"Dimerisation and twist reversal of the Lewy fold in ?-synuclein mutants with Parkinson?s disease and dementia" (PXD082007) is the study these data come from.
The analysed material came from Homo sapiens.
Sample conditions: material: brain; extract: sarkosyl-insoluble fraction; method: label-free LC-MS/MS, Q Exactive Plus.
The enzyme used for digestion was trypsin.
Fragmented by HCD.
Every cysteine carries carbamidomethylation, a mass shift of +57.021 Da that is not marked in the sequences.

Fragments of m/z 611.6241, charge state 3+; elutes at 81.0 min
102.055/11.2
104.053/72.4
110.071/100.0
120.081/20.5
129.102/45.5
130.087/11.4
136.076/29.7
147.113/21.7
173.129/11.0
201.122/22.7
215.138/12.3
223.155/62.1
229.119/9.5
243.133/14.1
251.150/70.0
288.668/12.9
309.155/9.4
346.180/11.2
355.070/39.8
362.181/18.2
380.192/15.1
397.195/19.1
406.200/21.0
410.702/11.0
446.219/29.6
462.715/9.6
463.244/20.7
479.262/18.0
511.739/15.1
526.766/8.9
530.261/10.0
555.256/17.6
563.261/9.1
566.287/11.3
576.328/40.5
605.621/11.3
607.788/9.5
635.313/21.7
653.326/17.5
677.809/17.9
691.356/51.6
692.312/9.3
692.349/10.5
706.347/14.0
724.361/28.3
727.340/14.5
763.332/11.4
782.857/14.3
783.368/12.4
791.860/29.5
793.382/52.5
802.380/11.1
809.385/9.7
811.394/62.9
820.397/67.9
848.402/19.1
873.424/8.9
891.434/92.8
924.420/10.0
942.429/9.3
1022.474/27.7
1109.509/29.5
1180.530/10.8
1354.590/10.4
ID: HLEVSSASMAEDLCRK
Estimated probability: 0.99
Modifications: only the fixed ones; Elemental formula: C74H125N23O27S2; Monoisotopic mass: 1831.8557 Da; Mass error: -2.8 ppm; Share of listed intensity explained: 86%; Bonds covered: 14 of 15; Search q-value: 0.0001; Protein match: GRIP1-associated protein 1 (GRIPAP1, Q4V328); Position in protein: 731-746; Species: Homo sapiens
Peak labels:
m/z 147.11: y1
m/z 463.24: y3
m/z 576.33: y4
m/z 288.67: y4++
m/z 691.36: y5
m/z 346.18: y5++
m/z 820.40: y6
m/z 410.70: y6++
m/z 891.43: y7
m/z 446.22: y7++
m/z 1022.47: y8
m/z 511.74: y8++
m/z 1109.51: y9
m/z 555.26: y9++
m/z 677.81: y12++
m/z 727.34: y13++
m/z 791.86: y14++
m/z 848.40: y15++
m/z 251.15: b2
m/z 380.19: b3
m/z 479.26: b4
m/z 566.29: b5
m/z 653.33: b6
m/z 724.36: b7
m/z 811.39: b8
m/z 406.20: b8++
m/z 942.43: b9
m/z 129.10: y1-H2O
m/z 130.09: y1-NH3
m/z 802.38: y6-H2O
m/z 873.42: y7-H2O
m/z 782.86: y14-H2O++
m/z 362.18: b3-H2O
m/z 635.31: b6-H2O
m/z 706.35: b7-H2O
m/z 793.38: b8-H2O
m/z 397.20: b8-H2O++
m/z 924.42: b9-H2O
m/z 462.72: b9-H2O++
m/z 223.16: a2
m/z 605.62: precursor-H2O+++
m/z 201.12: EV-CO internal
m/z 215.14: LE-CO internal
m/z 229.12: EV internal
m/z 243.13: LE internal
m/z 102.06: immonium E
m/z 104.05: immonium M
m/z 110.07: immonium H